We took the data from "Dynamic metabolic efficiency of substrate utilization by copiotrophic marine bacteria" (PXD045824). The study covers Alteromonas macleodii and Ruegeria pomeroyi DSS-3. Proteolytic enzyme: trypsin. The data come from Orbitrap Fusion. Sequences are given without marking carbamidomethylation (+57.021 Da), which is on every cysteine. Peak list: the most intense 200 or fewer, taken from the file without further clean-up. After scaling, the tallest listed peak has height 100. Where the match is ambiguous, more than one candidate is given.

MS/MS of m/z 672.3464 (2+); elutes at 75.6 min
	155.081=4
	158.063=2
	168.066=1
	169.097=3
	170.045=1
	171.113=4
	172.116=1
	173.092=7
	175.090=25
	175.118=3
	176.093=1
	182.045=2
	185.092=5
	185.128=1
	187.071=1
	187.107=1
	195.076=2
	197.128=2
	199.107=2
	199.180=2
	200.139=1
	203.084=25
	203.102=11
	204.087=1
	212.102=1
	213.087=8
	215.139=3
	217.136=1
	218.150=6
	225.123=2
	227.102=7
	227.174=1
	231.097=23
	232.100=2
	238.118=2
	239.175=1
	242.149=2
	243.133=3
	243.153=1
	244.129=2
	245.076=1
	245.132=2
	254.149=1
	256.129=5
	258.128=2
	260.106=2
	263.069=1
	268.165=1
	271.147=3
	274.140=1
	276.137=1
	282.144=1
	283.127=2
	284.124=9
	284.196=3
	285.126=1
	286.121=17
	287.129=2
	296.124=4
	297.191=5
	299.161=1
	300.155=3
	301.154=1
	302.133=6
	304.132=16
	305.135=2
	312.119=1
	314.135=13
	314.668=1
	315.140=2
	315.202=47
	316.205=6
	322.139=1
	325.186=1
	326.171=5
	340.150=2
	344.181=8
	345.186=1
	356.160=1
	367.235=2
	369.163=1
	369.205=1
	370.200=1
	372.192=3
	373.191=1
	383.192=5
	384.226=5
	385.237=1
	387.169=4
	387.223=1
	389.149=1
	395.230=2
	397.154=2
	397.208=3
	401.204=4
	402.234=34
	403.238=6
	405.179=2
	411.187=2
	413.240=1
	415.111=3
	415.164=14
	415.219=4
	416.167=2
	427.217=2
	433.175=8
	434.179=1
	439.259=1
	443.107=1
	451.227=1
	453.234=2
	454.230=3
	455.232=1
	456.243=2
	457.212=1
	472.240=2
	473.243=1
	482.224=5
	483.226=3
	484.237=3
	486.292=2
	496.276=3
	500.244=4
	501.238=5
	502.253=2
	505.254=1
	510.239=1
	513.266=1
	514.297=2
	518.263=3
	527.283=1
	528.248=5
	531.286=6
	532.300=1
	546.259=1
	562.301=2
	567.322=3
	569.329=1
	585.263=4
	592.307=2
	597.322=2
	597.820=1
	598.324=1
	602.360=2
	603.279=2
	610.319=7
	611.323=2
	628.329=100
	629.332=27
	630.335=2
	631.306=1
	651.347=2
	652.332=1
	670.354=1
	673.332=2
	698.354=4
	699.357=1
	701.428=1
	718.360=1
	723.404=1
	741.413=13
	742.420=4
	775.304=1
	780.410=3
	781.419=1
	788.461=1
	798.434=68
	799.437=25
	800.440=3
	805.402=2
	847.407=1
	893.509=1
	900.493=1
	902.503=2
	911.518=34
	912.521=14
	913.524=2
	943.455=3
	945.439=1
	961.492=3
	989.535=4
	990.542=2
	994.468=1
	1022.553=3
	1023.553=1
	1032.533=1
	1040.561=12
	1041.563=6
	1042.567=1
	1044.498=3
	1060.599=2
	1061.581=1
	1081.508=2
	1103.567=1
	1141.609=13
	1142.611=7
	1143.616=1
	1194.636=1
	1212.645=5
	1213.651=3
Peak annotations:
mz,ion
155.081,int(AT-H2O)
169.097,int(PA)
173.092,int(AT)
175.090,a2
176.093,a2 isotope
185.092,int(SP)
199.107,int(PE-CO)
200.139,y2-H2O
203.084,b2
203.102,int(TE-CO)
204.087,b2 isotope
213.087,int(TE-H2O)
215.139,int(EL-CO)
218.150,y2
225.123,int(EL-H2O)
227.102,int(PE)
231.097,int(TE)
232.100,int(TE) isotope
238.118,int(SPA-H2O)
243.133,int(EL)
256.129,int(SPA)
268.165,int(GLP)
276.137,a3
282.144,int(ELG-H2O)
284.124,int(ATE-H2O)
285.126,int(ATE-H2O) isotope
286.121,b3-H2O
296.124,int(PES-H2O)
297.191,y3-H2O
300.155,int(ELG)
302.133,int(ATE)
304.132,b3
305.135,b3 isotope
314.135,int(PES)
314.668,y6^2
315.140,int(PES) isotope
315.202,y3
316.205,y3 isotope
326.171,int(TEL-H2O)
344.181,int(TEL)
345.186,int(TEL) isotope
384.226,y4-H2O
397.208,int(GLPE)
401.204,int(TELG)
402.234,y4
403.238,y4 isotope
405.179,a4
411.187,int(PESP)
413.240,int(ELGL)
415.164,b4-H2O
415.219,int(ATEL)
416.167,b4-H2O isotope
427.217,int(LPES)
433.175,b4
434.179,b4 isotope
482.224,int(PESPA)
483.226,int(PESPA) isotope
513.266,y5-H2O
518.263,a5
528.248,b5-H2O
546.259,b5
562.301,y11-H2O^2
603.279,b6
610.319,y6-H2O
611.323,y6-H2O isotope
628.329,y6
629.332,y6 isotope
630.335,y6 2nd isotope
698.354,b7-H2O
699.357,b7-H2O isotope
723.404,y7-H2O
741.413,y7
742.420,y7 isotope
798.434,y8
799.437,y8 isotope
800.440,y8 2nd isotope
893.509,y9-H2O
911.518,y9
912.521,y9 isotope
913.524,y9 2nd isotope
1022.553,y10-H2O
1023.553,y10-H2O isotope
1040.561,y10
1041.563,y10 isotope
1042.567,y10 2nd isotope
1141.609,y11
1142.611,y11 isotope
1143.616,y11 2nd isotope
1194.636,y12-H2O
1212.645,y12
1213.651,y12 isotope
Putative peptide: MATELGLPESPAK
Posterior probability: 99%
Mods: none; Formula: C58H98N14O20S; Monoisotopic mass: 1342.6803 Da; Precursor mass error: -1.5 ppm; Bonds covered: 10 of 12; From protein: Bifunctional purine biosynthesis protein PurH (purH, Q5LN38); Measured neutral mass: 1342.678 Da; Residues whose order the peaks leave open: P8-E9, A12-K13
Likely co-fragmented peptide: VALASNSVSVQLR [z=2] - b2 171.113, y1 175.118, b3 284.196, y5 602.360, y6 701.428, y7 788.461, y8 902.503, y9 989.535